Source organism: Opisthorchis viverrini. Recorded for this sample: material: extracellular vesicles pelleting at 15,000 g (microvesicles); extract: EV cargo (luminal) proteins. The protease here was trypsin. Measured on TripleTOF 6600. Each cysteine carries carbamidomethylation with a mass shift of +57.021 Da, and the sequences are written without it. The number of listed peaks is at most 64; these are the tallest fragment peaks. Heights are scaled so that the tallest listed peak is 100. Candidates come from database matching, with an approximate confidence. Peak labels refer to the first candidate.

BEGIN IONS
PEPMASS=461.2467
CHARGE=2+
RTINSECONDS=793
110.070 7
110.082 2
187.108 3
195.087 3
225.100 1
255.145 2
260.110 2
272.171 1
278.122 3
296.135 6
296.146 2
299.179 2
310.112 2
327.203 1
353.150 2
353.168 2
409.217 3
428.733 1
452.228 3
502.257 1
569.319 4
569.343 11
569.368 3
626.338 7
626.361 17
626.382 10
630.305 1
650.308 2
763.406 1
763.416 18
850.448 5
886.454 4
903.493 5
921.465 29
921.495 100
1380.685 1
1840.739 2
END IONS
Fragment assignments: 272.171 [y2+], 569.343 [y5+], 626.361 [y6+], 763.416 [y7+], 850.448 [y8+], 296.135 [b3+], 353.150 [b4+], 255.145 [y2-NH3+], 278.122 [b3-H2O+], 110.070 [H immonium]
Top candidate: ASHGPSLPR - 0.99
Chemical formula: C39H64N14O12; Precursor error: -4.3 ppm; Bonds covered: 5 of 8; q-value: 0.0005; Stretches of unproven order: P5-L7, P8-R9